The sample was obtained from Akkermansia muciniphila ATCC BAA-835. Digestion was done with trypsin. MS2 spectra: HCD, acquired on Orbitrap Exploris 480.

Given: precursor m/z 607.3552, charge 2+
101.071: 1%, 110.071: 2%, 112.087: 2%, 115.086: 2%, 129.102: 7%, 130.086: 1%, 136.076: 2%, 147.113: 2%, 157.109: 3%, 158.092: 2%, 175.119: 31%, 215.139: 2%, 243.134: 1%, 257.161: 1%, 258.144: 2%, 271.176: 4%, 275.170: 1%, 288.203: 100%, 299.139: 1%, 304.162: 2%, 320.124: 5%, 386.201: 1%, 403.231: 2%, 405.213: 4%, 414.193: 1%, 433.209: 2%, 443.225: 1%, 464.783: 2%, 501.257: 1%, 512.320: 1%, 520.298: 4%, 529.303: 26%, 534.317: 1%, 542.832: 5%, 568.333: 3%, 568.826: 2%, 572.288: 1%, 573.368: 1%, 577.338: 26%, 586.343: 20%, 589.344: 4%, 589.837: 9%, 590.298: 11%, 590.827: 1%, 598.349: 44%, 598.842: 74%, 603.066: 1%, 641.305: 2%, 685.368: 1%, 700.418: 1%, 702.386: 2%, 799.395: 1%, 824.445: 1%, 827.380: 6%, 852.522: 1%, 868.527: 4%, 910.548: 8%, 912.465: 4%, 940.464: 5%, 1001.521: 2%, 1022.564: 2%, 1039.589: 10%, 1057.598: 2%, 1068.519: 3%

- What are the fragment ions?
  Imm-R-NH3 = 112.087, y1-H2O = 157.109, y1-NH3 = 158.092, y1 = 175.119, a2 = 215.139, b2 = 243.134, y2 = 304.162, b4 = 512.320, b8 2+ = 520.298, y8-NH3 2+ = 534.317, y8 2+ = 542.832, precursor-H2O 2+ = 598.349, precursor-NH3 2+ = 598.842, y5-NH3 = 685.368, y5 = 702.386, b7 = 910.548, b8-NH3 = 1022.564, b8 = 1039.589

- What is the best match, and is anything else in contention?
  {"ELIREIRER": 0.95}
Probably co-isolated: GRPGGSEWIQK (2+), giving y1 = 147.113, y2 = 275.170, b7 = 641.305, b8 = 827.380, b9 = 940.464, b10 = 1068.519